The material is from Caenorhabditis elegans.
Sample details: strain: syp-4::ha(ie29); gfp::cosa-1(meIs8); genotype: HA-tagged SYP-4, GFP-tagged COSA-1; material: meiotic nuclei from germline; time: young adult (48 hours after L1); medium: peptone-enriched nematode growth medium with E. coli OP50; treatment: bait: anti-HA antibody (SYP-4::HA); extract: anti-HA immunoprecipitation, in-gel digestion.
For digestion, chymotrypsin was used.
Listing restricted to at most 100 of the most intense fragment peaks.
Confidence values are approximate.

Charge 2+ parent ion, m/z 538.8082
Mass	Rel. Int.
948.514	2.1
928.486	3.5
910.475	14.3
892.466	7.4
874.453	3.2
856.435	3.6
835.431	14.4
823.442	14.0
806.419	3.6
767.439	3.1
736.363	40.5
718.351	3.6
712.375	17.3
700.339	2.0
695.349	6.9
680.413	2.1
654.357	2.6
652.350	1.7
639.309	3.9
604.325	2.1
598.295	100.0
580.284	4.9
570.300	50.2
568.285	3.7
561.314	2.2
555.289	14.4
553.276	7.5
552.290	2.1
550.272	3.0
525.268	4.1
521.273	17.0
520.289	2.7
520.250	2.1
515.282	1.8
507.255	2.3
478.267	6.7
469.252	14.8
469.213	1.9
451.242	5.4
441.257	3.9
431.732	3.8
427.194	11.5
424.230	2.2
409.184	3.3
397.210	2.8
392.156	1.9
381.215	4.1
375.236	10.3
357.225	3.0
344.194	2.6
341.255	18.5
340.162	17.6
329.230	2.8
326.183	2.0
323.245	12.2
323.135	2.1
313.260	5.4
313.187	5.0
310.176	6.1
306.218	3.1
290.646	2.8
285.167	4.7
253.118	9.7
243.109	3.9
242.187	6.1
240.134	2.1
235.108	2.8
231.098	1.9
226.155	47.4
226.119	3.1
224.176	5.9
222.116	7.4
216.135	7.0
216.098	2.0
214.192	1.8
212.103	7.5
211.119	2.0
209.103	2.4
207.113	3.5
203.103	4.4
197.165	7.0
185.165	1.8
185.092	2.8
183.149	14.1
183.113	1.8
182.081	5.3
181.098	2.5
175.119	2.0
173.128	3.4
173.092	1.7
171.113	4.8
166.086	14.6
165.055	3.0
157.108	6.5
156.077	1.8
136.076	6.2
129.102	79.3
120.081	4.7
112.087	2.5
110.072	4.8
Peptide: KLVPNQSKY
Est. probability: 99%
Other possibilities: none
Precursor error: -0.7 ppm; Intensity explained: 18%; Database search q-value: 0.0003; Protein: Major sperm protein (CELE_F21H7.5, O45386); Position in protein: 177-185; Taxon: Caenorhabditis elegans
Marked peaks: 136.076 -> Y immonium; 182.081 -> y1; 214.192 -> a2; 224.176 -> b2-H2O; 242.187 -> b2; 310.176 -> y2; 313.260 -> a3; 323.245 -> b3-H2O; 341.255 -> b3; 397.210 -> y3; 507.255 -> y4-H2O; 525.268 -> y4; 639.309 -> y5; 680.413 -> b6; 718.351 -> y6-H2O; 736.363 -> y6; 767.439 -> b7; 835.431 -> y7; 948.514 -> y8